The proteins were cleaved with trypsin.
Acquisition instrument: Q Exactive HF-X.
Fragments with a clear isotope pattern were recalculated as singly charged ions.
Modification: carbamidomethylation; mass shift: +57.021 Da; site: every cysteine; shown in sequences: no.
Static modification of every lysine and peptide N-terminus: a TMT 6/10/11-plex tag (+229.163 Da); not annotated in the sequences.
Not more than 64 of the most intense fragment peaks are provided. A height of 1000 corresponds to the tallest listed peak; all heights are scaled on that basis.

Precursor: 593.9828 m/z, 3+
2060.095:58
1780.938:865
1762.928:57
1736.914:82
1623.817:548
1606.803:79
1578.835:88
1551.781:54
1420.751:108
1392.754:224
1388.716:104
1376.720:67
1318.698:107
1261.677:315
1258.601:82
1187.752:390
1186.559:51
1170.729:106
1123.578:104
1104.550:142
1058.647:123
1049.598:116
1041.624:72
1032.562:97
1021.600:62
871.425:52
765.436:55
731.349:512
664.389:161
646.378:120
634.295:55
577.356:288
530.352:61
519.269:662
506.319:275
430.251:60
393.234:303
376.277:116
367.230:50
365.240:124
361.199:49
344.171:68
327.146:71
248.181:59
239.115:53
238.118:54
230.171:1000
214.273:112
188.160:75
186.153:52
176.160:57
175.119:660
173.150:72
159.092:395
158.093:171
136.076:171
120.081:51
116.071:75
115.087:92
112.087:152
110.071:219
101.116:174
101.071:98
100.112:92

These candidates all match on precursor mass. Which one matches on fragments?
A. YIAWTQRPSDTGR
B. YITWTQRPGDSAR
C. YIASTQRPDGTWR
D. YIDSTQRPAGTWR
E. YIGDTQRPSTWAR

Option: C; peptide: YIASTQRPDGTWR. Number of matched b and y ions: 4 for A, 3 for B, 13 for C, 7 for D and 3 for E.

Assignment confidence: very high, 99%
Peak assignments: 101.07 -> Imm-Q | 112.09 -> Imm-R-17 | 136.08 -> Imm-Y | 158.09 -> y1-17 | 159.09 -> Imm-W | 175.12 -> y1 | 230.17 -> tag ion | 344.17 -> y2-17 | 361.20 -> y2 | 365.24 -> a1 | 393.23 -> b1 | 506.32 -> b2 | 519.27 -> y4 | 577.36 -> b3 | 634.30 -> y5 | 646.38 -> b4-18 | 664.39 -> b4 | 731.35 -> y6 | 765.44 -> b5 | 1021.60 -> a7 | 1032.56 -> b7-17 | 1049.60 -> b7 | 1186.56 -> y10-17 | 1261.68 -> b9 | 1318.70 -> b10